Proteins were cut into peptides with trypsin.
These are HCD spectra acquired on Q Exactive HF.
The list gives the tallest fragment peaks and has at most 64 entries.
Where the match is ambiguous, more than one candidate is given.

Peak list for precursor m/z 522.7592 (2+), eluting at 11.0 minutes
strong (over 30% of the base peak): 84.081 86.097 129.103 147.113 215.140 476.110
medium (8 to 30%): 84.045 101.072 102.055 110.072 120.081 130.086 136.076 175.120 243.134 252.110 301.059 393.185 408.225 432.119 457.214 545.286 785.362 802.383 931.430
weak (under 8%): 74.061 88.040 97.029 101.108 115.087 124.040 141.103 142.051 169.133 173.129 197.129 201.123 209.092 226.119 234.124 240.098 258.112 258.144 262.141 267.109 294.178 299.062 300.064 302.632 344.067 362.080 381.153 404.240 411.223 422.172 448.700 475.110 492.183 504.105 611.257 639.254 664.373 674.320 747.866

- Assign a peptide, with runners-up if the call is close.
  LEQEHNFK
Match confidence: very strong

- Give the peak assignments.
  [(147.113, "y1"), (294.178, "y2"), (408.225, "y3"), (545.286, "y4"), (674.320, "y5"), (802.383, "y6"), (931.430, "y7"), (243.134, "b2"), (129.103, "y1-H2O"), (130.086, "y1-NH3"), (785.362, "y6-NH3"), (393.185, "y6-NH3++"), (457.214, "y7-H2O++"), (215.140, "a2"), (252.110, "internal-HN"), (267.109, "internal-EH"), (381.153, "internal-EHN"), (84.045, "Imm-E-H2O"), (84.081, "Imm-K-NH3"), (86.097, "Imm-L/I"), (101.072, "Imm-Q"), (101.108, "Imm-K"), (102.055, "Imm-E"), (110.072, "Imm-H"), (120.081, "Imm-F")]

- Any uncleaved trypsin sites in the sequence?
  Zero.

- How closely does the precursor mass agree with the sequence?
  The m/z should be 522.7591 in theory, so the error is +0.2 ppm.